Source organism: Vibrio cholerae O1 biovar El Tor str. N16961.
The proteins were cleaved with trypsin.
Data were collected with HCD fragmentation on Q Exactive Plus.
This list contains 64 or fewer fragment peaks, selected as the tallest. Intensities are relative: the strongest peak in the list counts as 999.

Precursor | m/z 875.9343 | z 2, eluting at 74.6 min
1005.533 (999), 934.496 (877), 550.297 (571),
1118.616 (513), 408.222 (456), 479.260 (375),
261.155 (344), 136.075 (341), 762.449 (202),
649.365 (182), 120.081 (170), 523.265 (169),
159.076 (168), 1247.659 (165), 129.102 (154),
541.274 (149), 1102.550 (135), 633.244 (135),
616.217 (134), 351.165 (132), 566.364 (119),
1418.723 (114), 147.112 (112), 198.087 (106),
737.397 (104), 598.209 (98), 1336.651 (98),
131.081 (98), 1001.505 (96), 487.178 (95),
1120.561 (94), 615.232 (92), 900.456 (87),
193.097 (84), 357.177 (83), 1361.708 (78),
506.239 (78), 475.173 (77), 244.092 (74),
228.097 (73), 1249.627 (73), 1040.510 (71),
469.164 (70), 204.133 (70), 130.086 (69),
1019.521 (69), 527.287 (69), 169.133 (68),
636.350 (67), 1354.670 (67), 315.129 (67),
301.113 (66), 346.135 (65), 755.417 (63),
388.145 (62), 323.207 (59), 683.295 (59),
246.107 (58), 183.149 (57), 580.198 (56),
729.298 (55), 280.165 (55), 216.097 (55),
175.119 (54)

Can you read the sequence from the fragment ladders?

The 2+ precursor ion, m/z 875.9343, has neutral mass 1749.854 Da.

y ladder, starting at 19.018 for water plus a proton, read from the C-terminus:
y1 147.112: +128.094 = K
y2 204.133: +57.021 = G
y3 261.155: +57.022 = G
y4 408.222: +147.067 = F
y5 479.260: +71.038 = A
y6 550.297: +71.037 = A
y7 649.365: +99.068 = V
y8 762.449: +113.084 = L/I
y10 934.496: +172.047 = a gap consistent with D + G
y11 1005.533: +71.037 = A
y12 1118.616: +113.083 = L/I
y13 1247.659: +129.043 = E
y14 1361.708: +114.049 = N
y15 1418.723: +57.015 = G
Interval from the last y ion to the full peptide (MH+): 332.14 = an unresolved gap

b series, N-terminal residue first, counted from a proton (1.007):
b2 159.076: +158.069 = a gap consistent with A + S, or G + T
b3 246.107: +87.031 = S
b? 633.244: +387.137 = an unresolved gap

The complement of y 1418.723 lies 87.04 from b 246.107: S

So far the sequence reads [158.069]SSGNELA[172.047]LVAAFGGK, with masses in place of the unread parts. Read L as L or I.

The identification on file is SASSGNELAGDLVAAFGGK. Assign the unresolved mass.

SA accounts for the 158.069 gap (calc. 158.069).
GD accounts for the 172.047 gap (calc. 172.048).
The peptide's calculated mass is 1749.853 Da.

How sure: 0.99
Peak assignments: 147.112 y(1); 204.133 y(2); 261.155 y(3); 408.222 y(4); 479.260 y(5); 550.297 y(6); 649.365 y(7); 762.449 y(8); 934.496 y(10); 1005.533 y(11); 1118.616 y(12); 1247.659 y(13); 1361.708 y(14); 1418.723 y(15); 159.076 b(2); 246.107 b(3); 633.244 b(7); 129.102 y(1)-H2O; 130.086 y(1)-NH3; 228.097 b(3)-H2O; 315.129 b(4)-H2O; 487.178 b(6)-NH3; 615.232 b(7)-H2O; 616.217 b(7)-NH3; 729.298 b(8)-NH3; 131.081 a(2); 216.097 NE-CO internal; 244.092 NE internal; 301.113 GNE internal; 346.135 SSGN internal; 357.177 NEL internal; 388.145 SGNE internal; 120.081 imm. F